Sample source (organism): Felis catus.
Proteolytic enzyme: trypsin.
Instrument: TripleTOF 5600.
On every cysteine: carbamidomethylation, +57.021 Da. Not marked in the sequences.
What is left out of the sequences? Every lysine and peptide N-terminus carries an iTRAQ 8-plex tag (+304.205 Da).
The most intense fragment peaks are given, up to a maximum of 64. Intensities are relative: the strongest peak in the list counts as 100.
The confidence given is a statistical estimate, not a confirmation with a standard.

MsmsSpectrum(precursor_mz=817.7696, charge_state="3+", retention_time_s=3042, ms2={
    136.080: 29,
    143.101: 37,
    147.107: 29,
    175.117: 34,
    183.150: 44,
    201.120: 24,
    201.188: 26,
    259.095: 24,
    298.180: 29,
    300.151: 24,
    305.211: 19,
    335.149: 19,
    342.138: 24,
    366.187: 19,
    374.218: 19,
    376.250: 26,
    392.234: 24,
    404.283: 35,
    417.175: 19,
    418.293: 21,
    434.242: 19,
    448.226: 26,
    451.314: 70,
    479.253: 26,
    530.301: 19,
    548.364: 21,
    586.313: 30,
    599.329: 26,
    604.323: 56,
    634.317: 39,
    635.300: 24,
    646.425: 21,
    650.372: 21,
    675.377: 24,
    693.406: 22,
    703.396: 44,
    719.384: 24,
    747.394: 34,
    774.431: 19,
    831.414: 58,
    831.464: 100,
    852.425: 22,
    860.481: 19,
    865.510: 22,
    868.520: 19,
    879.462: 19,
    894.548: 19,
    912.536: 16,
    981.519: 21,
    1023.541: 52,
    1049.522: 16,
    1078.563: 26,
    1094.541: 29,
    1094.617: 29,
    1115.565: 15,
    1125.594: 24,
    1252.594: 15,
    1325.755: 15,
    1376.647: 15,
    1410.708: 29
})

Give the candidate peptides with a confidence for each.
{"SPDVQPISASAAYILGEICR": "confident, 99%"}

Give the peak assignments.
175.117 → y(1)
335.149 → y(2)
448.226 → y(3)
586.313 → b(3)-H2O
604.323 → b(3)
703.396 → b(4)
747.394 → y(6)
831.464 → b(5)
860.481 → y(7)
1023.541 → y(8)
1410.708 → y(13)